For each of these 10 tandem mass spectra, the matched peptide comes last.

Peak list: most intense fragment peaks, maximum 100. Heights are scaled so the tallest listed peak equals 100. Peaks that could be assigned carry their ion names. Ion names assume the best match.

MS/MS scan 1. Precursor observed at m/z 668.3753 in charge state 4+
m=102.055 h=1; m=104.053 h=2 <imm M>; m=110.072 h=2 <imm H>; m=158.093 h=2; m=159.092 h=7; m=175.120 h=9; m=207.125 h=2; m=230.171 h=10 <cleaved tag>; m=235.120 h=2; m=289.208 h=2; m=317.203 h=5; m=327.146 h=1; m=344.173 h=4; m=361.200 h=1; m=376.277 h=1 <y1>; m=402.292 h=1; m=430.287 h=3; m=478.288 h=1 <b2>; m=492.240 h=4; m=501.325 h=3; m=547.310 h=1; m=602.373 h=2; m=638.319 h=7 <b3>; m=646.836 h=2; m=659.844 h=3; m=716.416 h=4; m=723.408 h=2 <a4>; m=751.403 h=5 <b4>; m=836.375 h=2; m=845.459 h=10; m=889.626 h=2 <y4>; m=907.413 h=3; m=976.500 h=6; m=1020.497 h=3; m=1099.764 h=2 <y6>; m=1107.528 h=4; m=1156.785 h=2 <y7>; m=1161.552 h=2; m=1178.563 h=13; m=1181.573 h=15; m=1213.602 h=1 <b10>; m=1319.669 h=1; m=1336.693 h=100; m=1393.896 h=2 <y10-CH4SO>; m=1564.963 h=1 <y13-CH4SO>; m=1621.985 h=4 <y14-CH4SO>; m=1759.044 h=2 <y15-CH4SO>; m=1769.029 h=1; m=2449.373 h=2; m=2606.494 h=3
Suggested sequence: [+229.1629]-TFC[+57.0215]IPHGGGGPGM[+15.9949]GPIGVK[+229.1629]K[+229.1629]
How sure: 85%
PTMs: a TMT 6/10/11-plex tag on the N-terminus, carbamidomethylation on C3, oxidation on M13, a TMT 6/10/11-plex tag on K19 and a TMT 6/10/11-plex tag on K20
Elemental formula: C111[13C]12H199N28[15N]3O30S2
Bond coverage: 8 of 19
Protein: Glycine dehydrogenase (decarboxylating), mitochondrial (GLDC, P23378)

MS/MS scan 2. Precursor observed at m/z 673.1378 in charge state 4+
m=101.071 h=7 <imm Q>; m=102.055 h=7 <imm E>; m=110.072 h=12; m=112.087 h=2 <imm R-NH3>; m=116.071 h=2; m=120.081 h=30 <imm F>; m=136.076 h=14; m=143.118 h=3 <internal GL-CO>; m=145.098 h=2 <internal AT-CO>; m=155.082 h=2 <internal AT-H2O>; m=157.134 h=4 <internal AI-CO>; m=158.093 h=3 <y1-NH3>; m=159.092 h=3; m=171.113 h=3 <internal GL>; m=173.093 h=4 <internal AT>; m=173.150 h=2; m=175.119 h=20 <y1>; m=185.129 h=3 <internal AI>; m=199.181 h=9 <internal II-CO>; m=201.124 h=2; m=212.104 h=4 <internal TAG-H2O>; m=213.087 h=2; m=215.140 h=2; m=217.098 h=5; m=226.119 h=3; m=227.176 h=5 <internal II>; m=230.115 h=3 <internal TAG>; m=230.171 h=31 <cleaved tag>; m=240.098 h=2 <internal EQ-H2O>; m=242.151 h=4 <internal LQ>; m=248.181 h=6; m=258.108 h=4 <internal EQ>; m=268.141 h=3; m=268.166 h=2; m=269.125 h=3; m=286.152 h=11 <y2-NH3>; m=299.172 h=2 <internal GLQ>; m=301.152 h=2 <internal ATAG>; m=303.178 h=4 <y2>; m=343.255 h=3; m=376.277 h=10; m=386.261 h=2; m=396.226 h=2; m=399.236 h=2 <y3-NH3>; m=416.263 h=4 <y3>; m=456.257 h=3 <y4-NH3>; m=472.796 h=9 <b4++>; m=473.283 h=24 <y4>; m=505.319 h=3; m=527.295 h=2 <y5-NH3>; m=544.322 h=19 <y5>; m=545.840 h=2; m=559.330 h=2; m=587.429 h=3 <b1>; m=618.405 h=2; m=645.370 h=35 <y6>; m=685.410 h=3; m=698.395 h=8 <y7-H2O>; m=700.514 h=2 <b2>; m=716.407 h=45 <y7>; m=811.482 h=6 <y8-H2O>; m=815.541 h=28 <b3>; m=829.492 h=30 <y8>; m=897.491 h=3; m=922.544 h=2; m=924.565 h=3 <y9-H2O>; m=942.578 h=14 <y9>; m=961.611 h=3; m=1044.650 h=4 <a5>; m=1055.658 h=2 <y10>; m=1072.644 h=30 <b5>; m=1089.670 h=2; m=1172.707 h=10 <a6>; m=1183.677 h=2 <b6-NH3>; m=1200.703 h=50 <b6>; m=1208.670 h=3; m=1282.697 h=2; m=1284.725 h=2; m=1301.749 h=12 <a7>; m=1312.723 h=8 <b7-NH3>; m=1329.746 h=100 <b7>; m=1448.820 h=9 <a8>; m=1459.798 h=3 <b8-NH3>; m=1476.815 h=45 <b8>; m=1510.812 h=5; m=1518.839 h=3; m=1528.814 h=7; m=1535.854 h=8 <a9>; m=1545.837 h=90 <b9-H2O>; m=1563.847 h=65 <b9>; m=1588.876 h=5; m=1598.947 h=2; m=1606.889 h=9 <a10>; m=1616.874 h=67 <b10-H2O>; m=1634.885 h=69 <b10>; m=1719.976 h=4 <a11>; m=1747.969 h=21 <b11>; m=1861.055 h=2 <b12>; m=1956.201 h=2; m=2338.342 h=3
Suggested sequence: [+229.1629]-K[+229.1629]LDEQQEFSAIILATAGLQR
How sure: 99%
PTMs: a TMT 6/10/11-plex tag on the N-terminus and a TMT 6/10/11-plex tag on K1
Elemental formula: C114[13C]8H203N29[15N]2O36
Bond coverage: 19 of 19
Protein: Porphobilinogen deaminase (HMBS, P08397)

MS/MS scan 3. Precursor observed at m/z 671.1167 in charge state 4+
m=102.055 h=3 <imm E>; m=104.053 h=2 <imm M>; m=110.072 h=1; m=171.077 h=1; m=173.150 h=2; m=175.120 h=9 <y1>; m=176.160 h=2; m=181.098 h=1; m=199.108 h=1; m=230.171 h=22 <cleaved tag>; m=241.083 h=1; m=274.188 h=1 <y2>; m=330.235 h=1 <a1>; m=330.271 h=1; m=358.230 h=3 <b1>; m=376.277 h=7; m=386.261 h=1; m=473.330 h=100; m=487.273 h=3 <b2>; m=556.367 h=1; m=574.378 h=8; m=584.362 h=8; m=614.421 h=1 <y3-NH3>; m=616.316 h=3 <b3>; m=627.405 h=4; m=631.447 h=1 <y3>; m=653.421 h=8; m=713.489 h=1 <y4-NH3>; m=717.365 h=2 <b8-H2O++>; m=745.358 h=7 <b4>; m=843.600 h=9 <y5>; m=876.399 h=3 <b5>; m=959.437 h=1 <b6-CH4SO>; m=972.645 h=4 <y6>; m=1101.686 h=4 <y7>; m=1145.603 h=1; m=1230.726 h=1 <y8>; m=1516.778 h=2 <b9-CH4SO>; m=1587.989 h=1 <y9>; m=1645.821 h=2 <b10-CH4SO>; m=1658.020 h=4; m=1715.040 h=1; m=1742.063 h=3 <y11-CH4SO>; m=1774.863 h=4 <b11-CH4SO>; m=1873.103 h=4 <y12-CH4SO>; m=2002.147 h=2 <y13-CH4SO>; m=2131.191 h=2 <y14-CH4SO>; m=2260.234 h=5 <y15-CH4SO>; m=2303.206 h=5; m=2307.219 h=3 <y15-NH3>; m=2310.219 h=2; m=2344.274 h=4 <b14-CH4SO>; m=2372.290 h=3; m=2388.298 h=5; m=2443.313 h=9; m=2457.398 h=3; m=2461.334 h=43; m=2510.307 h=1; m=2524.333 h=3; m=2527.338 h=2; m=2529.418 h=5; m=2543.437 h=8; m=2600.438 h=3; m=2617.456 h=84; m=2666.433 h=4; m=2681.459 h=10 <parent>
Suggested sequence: [+229.1629]-QEEEMM[+15.9949]AK[+229.1629]EEELVK[+229.1629]VR
How sure: 85%
Other contenders: [+229.1629]-QEEEM[+15.9949]MAK[+229.1629]EEELVK[+229.1629]VR (confidence 5%)
Same sequence; the site is what is uncertain.
PTMs: a TMT 6/10/11-plex tag on the N-terminus, oxidation on M6, a TMT 6/10/11-plex tag on K8 and a TMT 6/10/11-plex tag on K14
Elemental formula: C106[13C]12H200N25[15N]3O37S2
Bond coverage: 13 of 15
Protein: Myosin-9 (MYH9, P35579)

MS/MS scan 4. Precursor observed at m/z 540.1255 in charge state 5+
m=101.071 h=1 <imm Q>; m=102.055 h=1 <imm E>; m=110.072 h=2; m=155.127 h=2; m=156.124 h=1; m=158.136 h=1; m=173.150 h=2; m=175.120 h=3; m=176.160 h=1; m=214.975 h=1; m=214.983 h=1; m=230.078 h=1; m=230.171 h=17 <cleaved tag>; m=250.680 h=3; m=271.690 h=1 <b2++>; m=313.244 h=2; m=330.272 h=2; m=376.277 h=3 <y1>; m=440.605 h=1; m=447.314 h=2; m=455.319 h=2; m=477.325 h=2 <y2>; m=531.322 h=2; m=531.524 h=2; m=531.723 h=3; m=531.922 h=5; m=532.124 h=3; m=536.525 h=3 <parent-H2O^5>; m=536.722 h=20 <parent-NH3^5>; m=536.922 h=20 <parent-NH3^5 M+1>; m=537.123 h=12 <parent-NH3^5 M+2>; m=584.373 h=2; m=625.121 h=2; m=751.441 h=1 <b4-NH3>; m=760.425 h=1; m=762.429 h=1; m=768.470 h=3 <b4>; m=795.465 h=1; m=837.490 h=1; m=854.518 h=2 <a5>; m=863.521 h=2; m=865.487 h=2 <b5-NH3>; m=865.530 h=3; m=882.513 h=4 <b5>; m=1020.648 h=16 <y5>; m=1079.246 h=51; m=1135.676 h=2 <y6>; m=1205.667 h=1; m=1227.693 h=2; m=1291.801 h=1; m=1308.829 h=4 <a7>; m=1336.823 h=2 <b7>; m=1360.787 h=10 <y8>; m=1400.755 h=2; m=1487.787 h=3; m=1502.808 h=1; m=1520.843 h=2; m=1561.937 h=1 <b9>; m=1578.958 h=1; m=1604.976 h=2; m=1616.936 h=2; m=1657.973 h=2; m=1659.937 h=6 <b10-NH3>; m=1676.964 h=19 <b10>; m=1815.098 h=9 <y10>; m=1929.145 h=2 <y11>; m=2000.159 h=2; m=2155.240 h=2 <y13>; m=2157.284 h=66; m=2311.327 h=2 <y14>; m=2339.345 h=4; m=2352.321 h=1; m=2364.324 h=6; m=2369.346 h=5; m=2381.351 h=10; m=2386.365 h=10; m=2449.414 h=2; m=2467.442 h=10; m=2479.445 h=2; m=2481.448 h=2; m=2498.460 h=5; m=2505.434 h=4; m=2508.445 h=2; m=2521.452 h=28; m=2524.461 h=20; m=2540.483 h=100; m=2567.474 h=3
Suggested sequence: [+229.1629]-RRPENPK[+229.1629]PQDGK[+229.1629]ETK[+229.1629]
How sure: 99%
PTMs: a TMT 6/10/11-plex tag on the N-terminus, a TMT 6/10/11-plex tag on K7, a TMT 6/10/11-plex tag on K12 and a TMT 6/10/11-plex tag on K15
Elemental formula: C106[13C]16H206N30[15N]4O33
Bond coverage: 9 of 14
Protein: Y-box-binding protein 1 (YBX1, P67809)

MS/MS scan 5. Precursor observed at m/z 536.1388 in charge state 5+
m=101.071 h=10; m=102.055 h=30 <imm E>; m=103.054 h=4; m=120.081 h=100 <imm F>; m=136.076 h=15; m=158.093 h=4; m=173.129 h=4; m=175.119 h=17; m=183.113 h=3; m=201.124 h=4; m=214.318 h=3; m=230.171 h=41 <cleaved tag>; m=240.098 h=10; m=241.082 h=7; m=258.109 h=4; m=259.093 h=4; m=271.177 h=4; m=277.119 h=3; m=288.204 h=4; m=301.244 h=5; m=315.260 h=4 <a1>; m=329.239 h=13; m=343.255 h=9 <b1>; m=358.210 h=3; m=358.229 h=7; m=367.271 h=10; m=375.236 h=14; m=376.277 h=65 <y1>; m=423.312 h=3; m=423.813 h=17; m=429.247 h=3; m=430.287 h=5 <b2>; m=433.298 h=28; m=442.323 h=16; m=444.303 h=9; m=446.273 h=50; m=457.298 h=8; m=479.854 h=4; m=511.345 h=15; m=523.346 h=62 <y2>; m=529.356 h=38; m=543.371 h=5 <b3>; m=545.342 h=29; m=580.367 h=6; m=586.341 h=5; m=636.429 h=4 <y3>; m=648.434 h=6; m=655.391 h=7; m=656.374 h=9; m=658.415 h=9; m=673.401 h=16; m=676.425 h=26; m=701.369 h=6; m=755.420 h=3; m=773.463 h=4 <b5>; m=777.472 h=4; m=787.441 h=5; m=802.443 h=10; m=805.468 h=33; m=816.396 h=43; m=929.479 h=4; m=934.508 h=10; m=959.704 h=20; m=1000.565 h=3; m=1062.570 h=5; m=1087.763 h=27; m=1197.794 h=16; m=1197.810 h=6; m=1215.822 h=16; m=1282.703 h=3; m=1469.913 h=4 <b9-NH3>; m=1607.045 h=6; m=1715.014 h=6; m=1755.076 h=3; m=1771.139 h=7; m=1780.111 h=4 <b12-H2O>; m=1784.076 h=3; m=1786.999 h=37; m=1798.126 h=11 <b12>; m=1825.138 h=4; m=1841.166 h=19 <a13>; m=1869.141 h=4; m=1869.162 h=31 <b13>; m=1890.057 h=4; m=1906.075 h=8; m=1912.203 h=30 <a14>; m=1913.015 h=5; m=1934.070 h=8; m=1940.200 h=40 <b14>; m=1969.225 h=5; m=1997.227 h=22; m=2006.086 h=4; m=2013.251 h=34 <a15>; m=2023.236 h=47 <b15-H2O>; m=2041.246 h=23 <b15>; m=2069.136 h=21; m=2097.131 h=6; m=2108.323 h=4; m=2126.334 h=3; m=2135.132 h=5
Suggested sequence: [+229.1629]-LSITEVTK[+229.1629]RPLTAATLFK[+229.1629]
How sure: 99%
PTMs: a TMT 6/10/11-plex tag on the N-terminus, a TMT 6/10/11-plex tag on K8 and a TMT 6/10/11-plex tag on K18
Elemental formula: C115[13C]12H217N26[15N]3O32
Bond coverage: 10 of 17
Protein: Unconventional myosin-Id (MYO1D, O94832)

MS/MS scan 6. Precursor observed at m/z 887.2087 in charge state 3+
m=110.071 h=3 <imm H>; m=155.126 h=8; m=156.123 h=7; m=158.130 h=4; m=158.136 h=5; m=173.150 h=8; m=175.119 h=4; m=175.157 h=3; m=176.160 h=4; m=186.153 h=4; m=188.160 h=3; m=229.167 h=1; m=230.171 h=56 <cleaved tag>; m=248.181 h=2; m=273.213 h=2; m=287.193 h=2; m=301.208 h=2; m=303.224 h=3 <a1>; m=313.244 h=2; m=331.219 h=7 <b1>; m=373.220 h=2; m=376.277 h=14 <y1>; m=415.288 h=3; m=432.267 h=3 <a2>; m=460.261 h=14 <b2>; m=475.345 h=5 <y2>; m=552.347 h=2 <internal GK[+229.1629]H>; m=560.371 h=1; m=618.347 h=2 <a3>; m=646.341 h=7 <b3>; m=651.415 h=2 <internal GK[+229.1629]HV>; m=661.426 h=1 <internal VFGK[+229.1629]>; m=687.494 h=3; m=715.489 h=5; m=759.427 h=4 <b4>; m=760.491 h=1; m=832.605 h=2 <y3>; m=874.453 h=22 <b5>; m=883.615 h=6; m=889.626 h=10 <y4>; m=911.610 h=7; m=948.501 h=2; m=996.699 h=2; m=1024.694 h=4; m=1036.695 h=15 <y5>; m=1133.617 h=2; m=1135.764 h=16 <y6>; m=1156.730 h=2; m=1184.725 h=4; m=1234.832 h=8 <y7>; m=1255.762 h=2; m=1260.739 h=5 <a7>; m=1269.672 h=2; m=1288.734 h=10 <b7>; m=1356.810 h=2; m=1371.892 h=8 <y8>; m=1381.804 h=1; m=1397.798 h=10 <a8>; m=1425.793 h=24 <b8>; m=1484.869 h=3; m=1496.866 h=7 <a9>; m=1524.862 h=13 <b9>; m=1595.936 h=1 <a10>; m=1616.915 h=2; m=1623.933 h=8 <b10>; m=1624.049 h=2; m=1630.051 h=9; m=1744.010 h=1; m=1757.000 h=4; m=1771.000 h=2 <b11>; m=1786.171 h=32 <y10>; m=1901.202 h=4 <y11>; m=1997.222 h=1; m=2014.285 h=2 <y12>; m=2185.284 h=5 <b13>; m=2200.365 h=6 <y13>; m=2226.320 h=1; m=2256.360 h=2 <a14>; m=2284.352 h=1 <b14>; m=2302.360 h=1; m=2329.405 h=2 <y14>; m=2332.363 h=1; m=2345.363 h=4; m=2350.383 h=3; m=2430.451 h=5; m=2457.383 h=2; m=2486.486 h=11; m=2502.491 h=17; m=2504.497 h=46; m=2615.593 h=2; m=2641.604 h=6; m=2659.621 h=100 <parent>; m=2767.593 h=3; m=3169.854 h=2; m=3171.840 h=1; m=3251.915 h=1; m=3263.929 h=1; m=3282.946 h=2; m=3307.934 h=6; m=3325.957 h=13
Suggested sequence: [+229.1629]-TEWLDGK[+229.1629]HVVFGK[+229.1629]VK[+229.1629]
How sure: 99%
PTMs: a TMT 6/10/11-plex tag on the N-terminus, a TMT 6/10/11-plex tag on K7, a TMT 6/10/11-plex tag on K13 and a TMT 6/10/11-plex tag on K15
Elemental formula: C114[13C]16H207N25[15N]4O29
Bond coverage: 13 of 14
Protein: Peptidyl-prolyl cis-trans isomerase A (PPIA, P62937)

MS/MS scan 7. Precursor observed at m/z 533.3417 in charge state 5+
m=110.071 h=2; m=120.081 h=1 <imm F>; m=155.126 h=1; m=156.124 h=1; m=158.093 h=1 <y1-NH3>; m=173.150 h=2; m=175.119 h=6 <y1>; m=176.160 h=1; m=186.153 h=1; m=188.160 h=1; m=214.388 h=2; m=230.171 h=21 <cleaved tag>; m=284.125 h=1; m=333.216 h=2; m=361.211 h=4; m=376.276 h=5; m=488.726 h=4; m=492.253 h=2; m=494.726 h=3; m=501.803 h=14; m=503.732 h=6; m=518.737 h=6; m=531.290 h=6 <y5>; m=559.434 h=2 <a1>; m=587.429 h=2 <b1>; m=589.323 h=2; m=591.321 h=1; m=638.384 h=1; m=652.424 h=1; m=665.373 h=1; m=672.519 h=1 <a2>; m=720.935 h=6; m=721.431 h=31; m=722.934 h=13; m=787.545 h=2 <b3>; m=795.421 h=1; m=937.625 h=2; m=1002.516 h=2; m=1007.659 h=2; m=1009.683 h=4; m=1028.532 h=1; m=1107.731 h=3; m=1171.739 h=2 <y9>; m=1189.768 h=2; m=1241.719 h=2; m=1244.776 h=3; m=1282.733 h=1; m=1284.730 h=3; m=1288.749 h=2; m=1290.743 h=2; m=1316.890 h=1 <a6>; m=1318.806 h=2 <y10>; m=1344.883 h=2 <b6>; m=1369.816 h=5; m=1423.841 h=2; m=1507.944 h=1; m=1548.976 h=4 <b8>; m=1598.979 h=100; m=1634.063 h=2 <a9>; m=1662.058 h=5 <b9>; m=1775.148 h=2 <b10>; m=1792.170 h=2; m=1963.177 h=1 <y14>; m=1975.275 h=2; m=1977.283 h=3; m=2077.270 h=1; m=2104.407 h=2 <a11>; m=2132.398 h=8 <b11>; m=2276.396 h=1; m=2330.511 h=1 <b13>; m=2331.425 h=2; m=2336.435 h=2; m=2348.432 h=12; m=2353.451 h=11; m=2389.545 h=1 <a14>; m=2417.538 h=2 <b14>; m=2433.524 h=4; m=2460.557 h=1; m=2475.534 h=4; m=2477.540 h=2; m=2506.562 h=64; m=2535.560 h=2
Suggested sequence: [+229.1629]-K[+229.1629]LSAK[+229.1629]EFGLLK[+229.1629]PTSAR
How sure: 90%
PTMs: a TMT 6/10/11-plex tag on the N-terminus, a TMT 6/10/11-plex tag on K1, a TMT 6/10/11-plex tag on K5 and a TMT 6/10/11-plex tag on K11
Elemental formula: C111[13C]16H216N26[15N]4O30
Bond coverage: 12 of 15
Protein: Zinc finger protein 638 (ZNF638, Q14966)

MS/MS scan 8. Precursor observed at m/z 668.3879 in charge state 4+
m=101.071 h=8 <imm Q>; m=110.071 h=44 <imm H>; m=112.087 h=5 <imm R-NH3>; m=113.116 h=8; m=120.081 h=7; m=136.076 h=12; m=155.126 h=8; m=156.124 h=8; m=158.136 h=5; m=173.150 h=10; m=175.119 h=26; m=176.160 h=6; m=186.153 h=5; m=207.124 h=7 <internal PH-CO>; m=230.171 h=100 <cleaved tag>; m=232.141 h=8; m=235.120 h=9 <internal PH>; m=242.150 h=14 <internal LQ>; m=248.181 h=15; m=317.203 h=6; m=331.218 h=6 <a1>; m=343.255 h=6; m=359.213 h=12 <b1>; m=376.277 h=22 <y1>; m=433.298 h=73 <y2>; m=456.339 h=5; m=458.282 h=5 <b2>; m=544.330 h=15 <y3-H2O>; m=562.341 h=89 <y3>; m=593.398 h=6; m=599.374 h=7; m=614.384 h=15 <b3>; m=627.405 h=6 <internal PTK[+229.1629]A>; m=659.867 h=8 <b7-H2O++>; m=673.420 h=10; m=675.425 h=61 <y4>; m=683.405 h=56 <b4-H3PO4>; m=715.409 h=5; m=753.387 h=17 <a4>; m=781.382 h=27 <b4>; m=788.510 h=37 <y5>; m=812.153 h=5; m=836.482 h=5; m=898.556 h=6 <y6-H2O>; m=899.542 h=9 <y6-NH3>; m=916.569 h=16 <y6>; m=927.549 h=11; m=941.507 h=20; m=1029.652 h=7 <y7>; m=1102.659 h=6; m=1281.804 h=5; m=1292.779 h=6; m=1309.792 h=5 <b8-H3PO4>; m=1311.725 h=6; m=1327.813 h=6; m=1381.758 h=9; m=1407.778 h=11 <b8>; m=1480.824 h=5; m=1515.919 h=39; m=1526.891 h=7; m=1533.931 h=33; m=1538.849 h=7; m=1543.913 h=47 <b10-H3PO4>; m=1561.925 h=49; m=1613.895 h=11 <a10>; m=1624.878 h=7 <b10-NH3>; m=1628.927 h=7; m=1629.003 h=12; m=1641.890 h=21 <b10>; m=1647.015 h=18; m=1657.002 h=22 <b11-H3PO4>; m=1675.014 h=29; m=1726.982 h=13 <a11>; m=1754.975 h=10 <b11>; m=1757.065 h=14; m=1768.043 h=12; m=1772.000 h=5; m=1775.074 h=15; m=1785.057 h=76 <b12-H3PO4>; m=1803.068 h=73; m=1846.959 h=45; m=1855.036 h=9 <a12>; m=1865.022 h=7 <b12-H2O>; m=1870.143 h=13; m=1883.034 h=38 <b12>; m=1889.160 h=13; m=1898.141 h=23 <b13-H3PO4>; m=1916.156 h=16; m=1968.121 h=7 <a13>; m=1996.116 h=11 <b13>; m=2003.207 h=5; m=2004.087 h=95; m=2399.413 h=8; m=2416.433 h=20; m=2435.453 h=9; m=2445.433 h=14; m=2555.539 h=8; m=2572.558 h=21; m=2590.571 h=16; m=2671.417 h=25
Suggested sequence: [+229.1629]-EVRS[+79.9663]PTK[+229.1629]APHLQLIEGK[+229.1629]
How sure: 95%
PTMs: a TMT 6/10/11-plex tag on the N-terminus, phosphorylation on S4, a TMT 6/10/11-plex tag on K7 and a TMT 6/10/11-plex tag on K17
Elemental formula: C108[13C]12H204N28[15N]3O34P
Bond coverage: 12 of 16
Protein: Band 4.1-like protein 2 (EPB41L2, O43491)

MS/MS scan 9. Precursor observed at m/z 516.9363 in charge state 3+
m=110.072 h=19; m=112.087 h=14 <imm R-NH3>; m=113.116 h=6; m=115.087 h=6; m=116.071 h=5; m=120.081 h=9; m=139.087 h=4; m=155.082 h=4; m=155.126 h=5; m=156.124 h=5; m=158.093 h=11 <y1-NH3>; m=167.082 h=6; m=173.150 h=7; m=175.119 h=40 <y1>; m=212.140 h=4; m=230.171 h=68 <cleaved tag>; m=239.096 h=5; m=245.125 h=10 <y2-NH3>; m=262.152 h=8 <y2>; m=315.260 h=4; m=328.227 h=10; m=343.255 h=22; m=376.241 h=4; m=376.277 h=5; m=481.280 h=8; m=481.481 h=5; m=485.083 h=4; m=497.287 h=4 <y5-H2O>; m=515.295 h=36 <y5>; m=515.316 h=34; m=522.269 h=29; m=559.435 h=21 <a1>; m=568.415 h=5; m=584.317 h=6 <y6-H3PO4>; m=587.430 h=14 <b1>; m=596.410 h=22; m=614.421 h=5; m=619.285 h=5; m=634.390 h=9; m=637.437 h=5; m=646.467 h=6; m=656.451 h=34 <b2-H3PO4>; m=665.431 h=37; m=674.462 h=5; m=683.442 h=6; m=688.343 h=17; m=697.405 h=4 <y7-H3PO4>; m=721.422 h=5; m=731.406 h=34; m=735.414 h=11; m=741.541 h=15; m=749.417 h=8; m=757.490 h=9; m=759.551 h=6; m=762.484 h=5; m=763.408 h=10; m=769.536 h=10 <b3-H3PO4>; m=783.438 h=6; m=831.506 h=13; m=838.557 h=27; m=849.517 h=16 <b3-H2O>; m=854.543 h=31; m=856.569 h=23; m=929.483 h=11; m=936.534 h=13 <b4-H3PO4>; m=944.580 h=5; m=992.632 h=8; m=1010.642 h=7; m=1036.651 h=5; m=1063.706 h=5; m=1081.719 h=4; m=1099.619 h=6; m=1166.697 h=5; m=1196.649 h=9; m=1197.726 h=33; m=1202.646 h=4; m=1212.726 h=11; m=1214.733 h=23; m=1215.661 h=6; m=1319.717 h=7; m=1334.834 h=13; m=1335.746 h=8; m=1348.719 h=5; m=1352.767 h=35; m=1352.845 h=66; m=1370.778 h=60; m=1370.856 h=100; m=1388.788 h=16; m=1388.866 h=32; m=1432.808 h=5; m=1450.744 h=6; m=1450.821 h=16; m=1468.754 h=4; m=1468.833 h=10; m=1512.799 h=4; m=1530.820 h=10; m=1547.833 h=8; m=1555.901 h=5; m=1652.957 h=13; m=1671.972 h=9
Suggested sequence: [+229.1629]-K[+229.1629]S[+79.9663]LS[+79.9663]PGVSR
How sure: 99%
PTMs: a TMT 6/10/11-plex tag on the N-terminus, a TMT 6/10/11-plex tag on K1, phosphorylation on S2 and phosphorylation on S4
Elemental formula: C55[13C]8H113N15[15N]2O23P2
Bond coverage: 4 of 8
Protein: Apoptotic chromatin condensation inducer in the nucleus (ACIN1, Q9UKV3)

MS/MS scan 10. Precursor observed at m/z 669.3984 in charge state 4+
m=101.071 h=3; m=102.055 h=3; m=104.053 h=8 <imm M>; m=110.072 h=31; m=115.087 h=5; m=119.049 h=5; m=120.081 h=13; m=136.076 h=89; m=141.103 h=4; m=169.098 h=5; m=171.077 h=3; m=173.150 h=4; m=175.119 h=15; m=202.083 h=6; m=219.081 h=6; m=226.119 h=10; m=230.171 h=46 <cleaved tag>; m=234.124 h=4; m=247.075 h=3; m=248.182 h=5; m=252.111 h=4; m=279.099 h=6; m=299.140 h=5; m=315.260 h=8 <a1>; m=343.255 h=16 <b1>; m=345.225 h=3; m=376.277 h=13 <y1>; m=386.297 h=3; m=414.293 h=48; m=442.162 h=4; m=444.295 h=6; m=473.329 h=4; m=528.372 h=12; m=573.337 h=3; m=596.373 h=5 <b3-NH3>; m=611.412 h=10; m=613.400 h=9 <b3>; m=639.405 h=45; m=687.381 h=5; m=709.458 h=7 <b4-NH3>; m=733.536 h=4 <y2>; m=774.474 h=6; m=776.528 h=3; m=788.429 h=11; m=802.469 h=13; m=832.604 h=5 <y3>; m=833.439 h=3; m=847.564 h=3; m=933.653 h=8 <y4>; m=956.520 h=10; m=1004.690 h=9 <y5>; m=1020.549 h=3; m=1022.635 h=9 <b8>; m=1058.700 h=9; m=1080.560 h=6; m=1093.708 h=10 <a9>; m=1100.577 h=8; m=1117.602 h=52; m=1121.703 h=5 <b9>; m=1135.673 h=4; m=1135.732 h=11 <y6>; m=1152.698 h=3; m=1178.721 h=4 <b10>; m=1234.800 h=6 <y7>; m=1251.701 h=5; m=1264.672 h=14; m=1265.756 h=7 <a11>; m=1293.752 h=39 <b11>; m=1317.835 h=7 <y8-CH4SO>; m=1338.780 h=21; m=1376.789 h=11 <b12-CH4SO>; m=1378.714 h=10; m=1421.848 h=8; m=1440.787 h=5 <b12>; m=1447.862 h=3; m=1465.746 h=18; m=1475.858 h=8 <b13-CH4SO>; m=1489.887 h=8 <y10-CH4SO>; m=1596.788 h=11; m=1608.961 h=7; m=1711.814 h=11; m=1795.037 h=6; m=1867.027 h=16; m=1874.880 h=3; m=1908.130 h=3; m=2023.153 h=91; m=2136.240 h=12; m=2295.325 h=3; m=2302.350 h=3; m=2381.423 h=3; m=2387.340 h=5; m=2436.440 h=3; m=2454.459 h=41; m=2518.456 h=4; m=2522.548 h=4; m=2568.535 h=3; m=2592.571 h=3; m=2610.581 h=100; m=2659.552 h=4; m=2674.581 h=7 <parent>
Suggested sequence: [+229.1629]-LNRLPAAGVGDM[+15.9949]VMATVK[+229.1629]K[+229.1629]
How sure: 90%
PTMs: a TMT 6/10/11-plex tag on the N-terminus, oxidation on M12, a TMT 6/10/11-plex tag on K18 and a TMT 6/10/11-plex tag on K19
Elemental formula: C109[13C]12H211N28[15N]3O31S2
Bond coverage: 13 of 18
Protein: Large ribosomal subunit protein uL14 (RPL23, P62829)

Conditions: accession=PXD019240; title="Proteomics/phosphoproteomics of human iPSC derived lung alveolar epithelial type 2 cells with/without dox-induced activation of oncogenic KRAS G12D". Source species: Homo sapiens. Digestion: trypsin. The instrument used was Q Exactive HF-X. Peaks come from MaxQuant's processed lists, in which most multiply charged fragments are given as 1+.